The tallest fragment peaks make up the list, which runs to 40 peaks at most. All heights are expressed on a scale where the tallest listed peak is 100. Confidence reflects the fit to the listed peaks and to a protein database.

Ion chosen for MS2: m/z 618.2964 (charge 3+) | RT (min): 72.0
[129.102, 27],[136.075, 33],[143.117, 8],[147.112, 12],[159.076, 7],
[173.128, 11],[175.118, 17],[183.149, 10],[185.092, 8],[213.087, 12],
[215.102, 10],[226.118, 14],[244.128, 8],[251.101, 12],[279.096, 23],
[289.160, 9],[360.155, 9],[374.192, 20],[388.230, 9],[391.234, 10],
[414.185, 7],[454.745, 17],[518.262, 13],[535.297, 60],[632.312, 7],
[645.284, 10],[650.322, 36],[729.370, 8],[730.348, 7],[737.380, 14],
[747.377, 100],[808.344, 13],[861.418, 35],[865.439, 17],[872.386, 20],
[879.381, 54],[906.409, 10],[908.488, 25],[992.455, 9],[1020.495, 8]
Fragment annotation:
  175.118 y1 +R
  289.160 y2 +N
  388.230 y3 +V
  535.297 y4 +F
  650.322 y5 +D
  747.377 y6 +P
  374.192 y6^2+
  861.418 y7 +N
  159.076 b2 +TG
  645.284 b6
  808.344 b7 +Y
  879.381 b8 +A
  992.455 b9 +I
  632.312 y5-18
  729.370 y6-18
  730.348 y6-17
  185.092 internal PD-28
  213.087 internal PD
  244.128 internal KD
  251.101 internal DY-28
  279.096 internal DY
  360.155 internal PDF
  136.075 Y immonium
Top candidate: TGENKDYAINPDFVNR
Conf.: 0.99
Elemental formula: C80H121N23O28; Calculated monoisotopic mass: 1851.8751 Da; Precursor error: -4.2 ppm; Bond coverage: 11 of 15; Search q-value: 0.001; Neutral mass: 1851.867 Da

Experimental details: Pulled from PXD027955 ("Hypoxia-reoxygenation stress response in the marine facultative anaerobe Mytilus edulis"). Biological source: Mytilus edulis. Conditions of this sample: material: digestive gland mitochondria; extract: phosphoprotein enrichment; treatment: normoxic control. Protease for the digest: trypsin. The measurements were made on Q Exactive.